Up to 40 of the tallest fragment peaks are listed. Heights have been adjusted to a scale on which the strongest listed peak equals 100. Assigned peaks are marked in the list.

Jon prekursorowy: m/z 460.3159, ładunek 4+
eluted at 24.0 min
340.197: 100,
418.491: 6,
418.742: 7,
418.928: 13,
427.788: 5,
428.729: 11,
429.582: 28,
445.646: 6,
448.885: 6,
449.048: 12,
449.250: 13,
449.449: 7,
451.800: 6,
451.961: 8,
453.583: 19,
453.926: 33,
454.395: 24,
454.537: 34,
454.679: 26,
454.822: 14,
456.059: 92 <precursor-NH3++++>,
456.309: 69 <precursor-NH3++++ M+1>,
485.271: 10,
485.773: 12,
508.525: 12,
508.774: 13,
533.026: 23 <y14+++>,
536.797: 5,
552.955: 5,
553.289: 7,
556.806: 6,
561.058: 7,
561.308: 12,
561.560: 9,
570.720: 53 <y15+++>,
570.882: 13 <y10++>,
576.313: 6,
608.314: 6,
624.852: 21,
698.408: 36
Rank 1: KLSKIKVVRKSIARVL, 0.40; alternatively another sequence or form, 0.60

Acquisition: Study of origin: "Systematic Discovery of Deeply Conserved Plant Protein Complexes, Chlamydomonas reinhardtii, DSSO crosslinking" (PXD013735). Organism: Chlamydomonas reinhardtii. Co-fractionation and crosslinking mass spectrometry to discover conserved protein complexes in Chlamydomonas reinhardtii. A native cell extract was separated by size exclusion chromatography. Each fraction was crosslinked with DSSO and digested with trypsin or chymotrypsin, and each digest was run twice. Conditions of this sample: run type: fraction series; strain: UTEX 90; material: whole-cell native extract; treatment: DSSO crosslinking (0.5 mM, 1 hour); extract: size exclusion chromatography fraction of native extract; fraction: SEC fraction 15. Digest: chymotrypsin. The instrument was Orbitrap Fusion Lumos, and the fragmentation method was CID.